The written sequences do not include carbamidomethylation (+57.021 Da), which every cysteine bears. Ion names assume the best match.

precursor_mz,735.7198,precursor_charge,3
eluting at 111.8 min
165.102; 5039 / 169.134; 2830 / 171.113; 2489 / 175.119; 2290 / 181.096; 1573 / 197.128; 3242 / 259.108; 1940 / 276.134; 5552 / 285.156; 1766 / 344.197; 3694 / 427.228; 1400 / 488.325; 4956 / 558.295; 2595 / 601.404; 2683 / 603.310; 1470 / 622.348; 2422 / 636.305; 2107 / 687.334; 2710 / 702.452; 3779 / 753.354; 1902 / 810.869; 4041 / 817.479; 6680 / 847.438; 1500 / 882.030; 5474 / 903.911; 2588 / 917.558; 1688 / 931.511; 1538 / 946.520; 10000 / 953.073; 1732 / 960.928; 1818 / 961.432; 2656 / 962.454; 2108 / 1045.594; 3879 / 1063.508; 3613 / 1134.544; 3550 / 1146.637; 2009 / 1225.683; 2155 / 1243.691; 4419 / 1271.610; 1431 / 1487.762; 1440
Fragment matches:
| m/z | ion |
|---|---|
| 175.119 | y1 |
| 488.325 | y4 |
| 601.404 | y5 |
| 702.452 | y6 |
| 817.479 | y7 |
| 946.520 | y8 |
| 1045.594 | y9 |
| 1146.637 | y10 |
| 1243.691 | y11 |
| 622.348 | y11++ |
| 1487.762 | y13 |
| 276.134 | b2 |
| 962.454 | b8 |
| 1225.683 | y11-H2O |
| 259.108 | b2-NH3 |
| 169.134 | internal PV-CO |
| 197.128 | internal PV |
| 344.197 | internal PVF |
| 558.295 | internal PVFVD |
| 687.334 | internal PVFVDE |
Suggested sequence: FQPVFVDEPTVEDTISILR
Confidence in the match: very high, 99%
Mods: none
Chemical formula: C101H157N23O32
Calculated monoisotopic mass: 2204.1365 Da
Bonds covered: 11 of 18
Measured neutral mass: 2204.138 Da
Order not shown by the fragments: F1-Q2, P3-V6, D7-E8, S16-L18

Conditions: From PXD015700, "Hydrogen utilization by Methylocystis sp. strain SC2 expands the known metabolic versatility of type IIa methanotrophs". The sample is from Methylocystis hydrogenophila. Recorded for this sample: strain: SC2; material: cells. Proteolytic enzyme: trypsin. Run on Q Exactive.